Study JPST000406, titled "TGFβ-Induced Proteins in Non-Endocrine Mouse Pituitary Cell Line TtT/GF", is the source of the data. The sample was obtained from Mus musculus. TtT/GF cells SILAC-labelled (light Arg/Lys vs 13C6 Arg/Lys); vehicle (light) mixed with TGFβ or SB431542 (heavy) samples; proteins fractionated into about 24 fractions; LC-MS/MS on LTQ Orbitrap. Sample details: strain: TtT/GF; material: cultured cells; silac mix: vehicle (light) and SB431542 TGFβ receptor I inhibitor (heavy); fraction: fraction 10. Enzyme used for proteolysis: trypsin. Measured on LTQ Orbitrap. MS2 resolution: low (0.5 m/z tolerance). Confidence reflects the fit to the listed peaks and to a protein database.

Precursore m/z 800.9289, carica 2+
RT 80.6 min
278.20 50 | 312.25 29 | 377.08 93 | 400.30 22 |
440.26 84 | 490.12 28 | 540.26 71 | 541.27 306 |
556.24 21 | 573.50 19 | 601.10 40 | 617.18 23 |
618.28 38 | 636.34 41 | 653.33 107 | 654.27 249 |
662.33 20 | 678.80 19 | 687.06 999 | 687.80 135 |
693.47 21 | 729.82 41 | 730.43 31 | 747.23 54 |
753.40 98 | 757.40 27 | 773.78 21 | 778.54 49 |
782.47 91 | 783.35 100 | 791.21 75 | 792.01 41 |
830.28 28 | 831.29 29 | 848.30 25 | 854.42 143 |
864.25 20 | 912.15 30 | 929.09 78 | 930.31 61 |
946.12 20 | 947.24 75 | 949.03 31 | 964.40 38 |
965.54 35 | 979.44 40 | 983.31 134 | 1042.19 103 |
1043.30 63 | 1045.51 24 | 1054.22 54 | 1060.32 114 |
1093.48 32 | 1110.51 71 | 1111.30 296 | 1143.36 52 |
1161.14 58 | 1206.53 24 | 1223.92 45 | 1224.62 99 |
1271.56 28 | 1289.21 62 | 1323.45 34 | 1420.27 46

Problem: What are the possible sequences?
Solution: {"YNVLGAETVLTQMR[Label:13C(6)]": "secure, 99%"}

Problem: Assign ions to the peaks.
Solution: 541.27 (y4), 1111.30 (y10), 654.27 (y5), 854.42 (y7), 983.31 (y8), 1060.32 (b10), 653.33 (y12-H2O 2+), 1224.62 (y11), 753.40 (y6), 377.08 (b3), 440.26 (y3), 947.24 (b9), 747.23 (b7), 1143.36 (b11-H2O), 278.20 (b2), 636.34 (y5-H2O), 601.10 (b6-NH3), 618.28 (b6), 1093.48 (y10-H2O), 831.29 (b8-NH3), 312.25 (y2), 830.28 (b8-H2O), 490.12 (b4), 1271.56 (b12-H2O), 848.30 (b8), 1206.53 (y11-H2O), 556.24 (y10 2+)

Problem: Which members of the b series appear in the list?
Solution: b2, b3, b4, b6, b7, b8, b9 and b10.

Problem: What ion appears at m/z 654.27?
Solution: m/z 654.27 is due to y5, that is, the last 5 residues (LTQMR), charge 1+.

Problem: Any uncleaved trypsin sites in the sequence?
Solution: Zero.

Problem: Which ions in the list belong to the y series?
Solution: y2, y3, y4, y5, y6, y7, y8, y10 and y11.